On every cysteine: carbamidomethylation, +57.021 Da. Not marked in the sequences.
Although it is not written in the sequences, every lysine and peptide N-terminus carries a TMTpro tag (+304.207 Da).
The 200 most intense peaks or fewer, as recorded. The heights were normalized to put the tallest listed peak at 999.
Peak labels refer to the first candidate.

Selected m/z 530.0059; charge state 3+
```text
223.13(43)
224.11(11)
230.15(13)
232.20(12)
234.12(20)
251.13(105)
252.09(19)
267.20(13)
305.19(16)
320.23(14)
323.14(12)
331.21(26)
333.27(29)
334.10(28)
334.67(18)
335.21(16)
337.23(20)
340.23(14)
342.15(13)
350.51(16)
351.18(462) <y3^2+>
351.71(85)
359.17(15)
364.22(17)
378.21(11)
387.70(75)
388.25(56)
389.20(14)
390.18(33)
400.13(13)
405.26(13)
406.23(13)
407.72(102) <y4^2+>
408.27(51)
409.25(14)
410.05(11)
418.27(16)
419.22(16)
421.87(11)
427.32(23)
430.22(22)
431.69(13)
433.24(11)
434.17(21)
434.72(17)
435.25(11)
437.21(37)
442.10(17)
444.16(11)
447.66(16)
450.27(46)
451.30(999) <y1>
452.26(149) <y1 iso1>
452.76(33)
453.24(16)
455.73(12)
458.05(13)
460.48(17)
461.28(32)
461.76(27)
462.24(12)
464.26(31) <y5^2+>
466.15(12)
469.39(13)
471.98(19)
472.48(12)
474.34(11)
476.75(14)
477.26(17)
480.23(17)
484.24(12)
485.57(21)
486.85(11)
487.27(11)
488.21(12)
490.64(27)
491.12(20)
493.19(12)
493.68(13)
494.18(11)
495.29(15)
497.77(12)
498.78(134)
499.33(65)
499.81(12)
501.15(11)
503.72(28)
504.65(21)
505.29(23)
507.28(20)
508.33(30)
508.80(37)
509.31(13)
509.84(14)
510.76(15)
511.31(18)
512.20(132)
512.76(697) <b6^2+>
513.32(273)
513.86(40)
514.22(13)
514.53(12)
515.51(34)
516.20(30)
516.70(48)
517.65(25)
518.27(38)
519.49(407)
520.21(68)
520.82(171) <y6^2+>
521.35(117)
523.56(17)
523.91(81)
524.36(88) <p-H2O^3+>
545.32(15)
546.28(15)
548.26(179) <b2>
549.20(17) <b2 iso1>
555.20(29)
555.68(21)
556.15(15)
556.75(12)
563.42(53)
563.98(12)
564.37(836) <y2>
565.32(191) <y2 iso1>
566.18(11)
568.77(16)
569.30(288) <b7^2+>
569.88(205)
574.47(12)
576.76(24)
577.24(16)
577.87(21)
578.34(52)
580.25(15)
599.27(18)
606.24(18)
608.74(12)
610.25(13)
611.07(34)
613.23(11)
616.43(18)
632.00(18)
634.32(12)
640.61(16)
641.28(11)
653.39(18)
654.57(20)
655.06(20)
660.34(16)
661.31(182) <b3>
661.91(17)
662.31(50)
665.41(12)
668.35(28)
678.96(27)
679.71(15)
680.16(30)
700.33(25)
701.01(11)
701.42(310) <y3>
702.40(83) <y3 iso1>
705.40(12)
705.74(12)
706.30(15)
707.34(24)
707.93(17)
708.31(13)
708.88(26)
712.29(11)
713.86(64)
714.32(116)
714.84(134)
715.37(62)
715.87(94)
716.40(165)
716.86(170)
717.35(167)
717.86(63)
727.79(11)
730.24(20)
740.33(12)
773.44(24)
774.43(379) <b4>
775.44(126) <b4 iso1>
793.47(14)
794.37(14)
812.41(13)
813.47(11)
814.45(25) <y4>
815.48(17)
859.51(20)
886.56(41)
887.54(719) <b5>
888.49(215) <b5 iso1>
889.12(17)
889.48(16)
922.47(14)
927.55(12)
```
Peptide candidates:
  NELLLHLK | 99%
Theoretical neutral mass: 1587.0005 Da | Precursor error: -2.9 ppm | Matched intensity: 52%

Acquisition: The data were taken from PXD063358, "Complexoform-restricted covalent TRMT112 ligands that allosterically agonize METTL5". The sample was sourced from Homo sapiens. Recorded for this sample: strain: Ramos; material: cells; extract: streptavidin enrichment of probe-labelled proteins (protein-directed ABPP); method: TMT multiplex, MS3, Orbitrap; multiplexed conditions: DMSO or competitors FWG-1A, FWG-1B, FWG-2A, FWG-2B (50 µM, 3 h) followed by alkyne probes FWG-3A, FWG-3B, FWG-4A, FWG-4B (10 µM, 1 h); fraction: 09. Digestion protease: trypsin. Fragmented by CID. Fragments were measured at unit resolution, so match them within 0.5 m/z.